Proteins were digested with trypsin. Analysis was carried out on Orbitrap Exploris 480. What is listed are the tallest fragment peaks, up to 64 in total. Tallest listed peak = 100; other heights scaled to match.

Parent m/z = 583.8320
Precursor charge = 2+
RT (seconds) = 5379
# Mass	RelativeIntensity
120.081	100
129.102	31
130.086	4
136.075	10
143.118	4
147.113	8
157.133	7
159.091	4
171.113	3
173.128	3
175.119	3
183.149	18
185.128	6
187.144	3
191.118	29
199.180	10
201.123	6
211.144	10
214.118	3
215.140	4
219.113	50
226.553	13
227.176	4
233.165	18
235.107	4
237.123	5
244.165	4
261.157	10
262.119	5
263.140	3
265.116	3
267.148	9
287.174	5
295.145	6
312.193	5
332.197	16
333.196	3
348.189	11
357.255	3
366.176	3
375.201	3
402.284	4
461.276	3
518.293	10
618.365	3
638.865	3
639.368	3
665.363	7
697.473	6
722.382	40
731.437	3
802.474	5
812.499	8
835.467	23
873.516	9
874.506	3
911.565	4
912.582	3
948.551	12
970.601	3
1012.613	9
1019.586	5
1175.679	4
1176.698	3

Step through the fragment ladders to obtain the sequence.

The precursor's neutral mass is 1165.649 Da, given m/z 583.8320 and charge 2+.

y-ion ladder, read starting at the C-terminus, from H2O plus a proton (19.018):
y1 147.113: +128.095 = K
y2 261.157: +114.044 = N
y3 348.189: +87.032 = S
y4 461.276: +113.087 = L/I
y5 518.293: +57.017 = G
y6 665.363: +147.070 = F
y7 722.382: +57.019 = G
y8 835.467: +113.085 = L/I
y9 948.551: +113.084 = L/I
y10 1019.586: +71.035 = A
Final y -> MH+: 147.07 = F

b series, read from the N-terminus, starting from a proton (1.007):
b2 219.113: +218.106 = a gap that may be A + F (this step gives no order)
b3 332.197: +113.084 = L/I

The peptide assignment is FALLGFGLSNK, for which the calculated mass is 1165.650 Da. The steps do not tell L from I, so the letters chosen there are not shown by the ladders.

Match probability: 99%
Labelled peaks: 120.081 [imm(F)]; 129.102 [y1-18]; 130.086 [y1-17]; 143.118 [int. LG-28]; 147.113 [y1]; 157.133 [int. AL-28]; 171.113 [int. LG]; 173.128 [int. LS-28]; 185.128 [int. AL]; 191.118 [a2]; 199.180 [int. LL-28]; 201.123 [int. LS]; 219.113 [b2]; 227.176 [int. LL]; 261.157 [y2]; 262.119 [int. GFG]; 332.197 [b3]; 348.189 [y3]; 375.201 [int. LGFG]; 461.276 [y4]; 518.293 [y5]; 665.363 [y6]; 722.382 [y7]; 835.467 [y8]; 948.551 [y9]; 1019.586 [y10]
Probable second peptide in the scan: FLPLTYTVDALRLPK (3+), giving 244.165 [y2]; 697.473 [y6]; 812.499 [y7]; 911.565 [y8]; 1012.613 [y9]; 1175.679 [y10]